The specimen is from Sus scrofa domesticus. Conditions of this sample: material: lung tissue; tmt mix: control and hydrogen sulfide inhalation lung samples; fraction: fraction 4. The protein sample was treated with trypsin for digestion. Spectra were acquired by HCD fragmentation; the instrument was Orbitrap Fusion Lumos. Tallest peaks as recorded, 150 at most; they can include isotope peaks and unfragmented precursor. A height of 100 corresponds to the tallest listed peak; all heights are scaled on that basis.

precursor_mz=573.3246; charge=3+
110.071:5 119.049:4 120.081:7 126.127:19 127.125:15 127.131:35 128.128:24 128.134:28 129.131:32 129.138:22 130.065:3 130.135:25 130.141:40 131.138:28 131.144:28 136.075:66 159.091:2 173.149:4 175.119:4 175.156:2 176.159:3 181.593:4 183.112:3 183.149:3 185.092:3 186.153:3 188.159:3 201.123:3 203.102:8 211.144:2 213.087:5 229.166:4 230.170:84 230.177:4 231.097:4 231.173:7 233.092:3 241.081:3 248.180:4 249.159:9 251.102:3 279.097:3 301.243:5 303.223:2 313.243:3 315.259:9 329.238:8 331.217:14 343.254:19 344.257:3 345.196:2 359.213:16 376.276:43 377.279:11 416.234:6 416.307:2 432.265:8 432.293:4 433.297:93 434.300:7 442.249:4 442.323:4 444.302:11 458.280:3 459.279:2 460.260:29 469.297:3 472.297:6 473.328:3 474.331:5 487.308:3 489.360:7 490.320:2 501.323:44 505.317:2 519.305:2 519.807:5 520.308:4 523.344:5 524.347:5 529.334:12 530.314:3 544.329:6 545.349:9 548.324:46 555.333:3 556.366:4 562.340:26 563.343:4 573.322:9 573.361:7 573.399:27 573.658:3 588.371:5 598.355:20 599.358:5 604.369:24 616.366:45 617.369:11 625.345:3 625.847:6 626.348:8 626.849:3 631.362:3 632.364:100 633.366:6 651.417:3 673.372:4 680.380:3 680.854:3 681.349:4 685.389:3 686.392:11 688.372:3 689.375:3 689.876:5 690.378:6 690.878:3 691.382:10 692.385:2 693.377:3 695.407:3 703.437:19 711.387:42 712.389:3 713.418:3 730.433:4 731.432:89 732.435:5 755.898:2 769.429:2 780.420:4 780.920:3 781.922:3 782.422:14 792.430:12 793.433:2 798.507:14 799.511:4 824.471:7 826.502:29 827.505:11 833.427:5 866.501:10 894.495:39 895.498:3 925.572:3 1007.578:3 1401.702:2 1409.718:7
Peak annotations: 126.127 = reporter, 127.125 = reporter, 127.131 = reporter, 128.128 = reporter, 128.134 = reporter, 129.131 = reporter, 129.138 = reporter, 130.135 = reporter, 130.141 = reporter, 131.138 = reporter, 131.144 = reporter, 136.075 = Y immonium, 230.170 = intact tag, 231.173 = intact tag+i, 251.102 = YD-CO internal, 279.097 = YD internal, 303.223 = a1, 331.217 = b1, 376.276 = y1, 377.279 = y1+i, 416.307 = a2, 433.297 = y2, 434.300 = y2+i, 444.302 = b2, 473.328 = a3, 501.323 = b3, 530.314 = y3-H2O, 548.324 = y3, 573.322 = precursor³⁺, 573.658 = precursor³⁺+i, 604.369 = a4, 632.364 = b4, 633.366 = b4+i, 693.377 = y4-H2O, 703.437 = a5, 711.387 = y4, 712.389 = y4+i, 713.418 = b5-H2O, 731.432 = b5, 732.435 = b5+i, 824.471 = y5, 866.501 = a6, 894.495 = b6, 895.498 = b6+i, 1007.578 = b7
Candidate: (+229.16)-TLGMVYIYDGK(+229.16) (0.99)
Error: -0.4 ppm
Matched intensity: 62%
From protein: Integrin alpha-V (ITGAV, A0A0B8S065)
Protein positions: 278-288
Species: Sus scrofa
Precursor neutral mass: 1716.952 Da
Order not fixed by the main ion series: none
Probable co-eluting peptide: (+229.16)-IWSPLVTEEGK(+229.16)/3 at m/z 573.00, with 529.334 = b2, 562.340 = y3, 616.366 = b3, 691.382 = y4, 792.430 = y5, 826.502 = b5, 925.572 = b6